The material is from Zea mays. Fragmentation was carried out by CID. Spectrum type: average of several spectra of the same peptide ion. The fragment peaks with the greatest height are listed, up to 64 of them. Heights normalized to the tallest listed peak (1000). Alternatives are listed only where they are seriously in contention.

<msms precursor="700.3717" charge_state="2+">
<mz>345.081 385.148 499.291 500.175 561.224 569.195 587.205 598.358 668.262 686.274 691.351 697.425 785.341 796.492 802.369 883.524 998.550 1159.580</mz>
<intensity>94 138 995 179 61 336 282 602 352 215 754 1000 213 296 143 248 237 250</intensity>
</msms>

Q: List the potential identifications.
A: QIC(+57.02)DSVVVPNLR
ID confidence: near certain, 99%

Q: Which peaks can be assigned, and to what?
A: 499.291 -> y4, 598.358 -> y5, 697.425 -> y6, 796.492 -> y7, 883.524 -> y8, 998.550 -> y9, 802.369 -> b7, 385.148 -> b3-17, 500.175 -> b4-17, 587.205 -> b5-17, 686.274 -> b6-17, 785.341 -> b7-17, 691.351 -> prec-18^2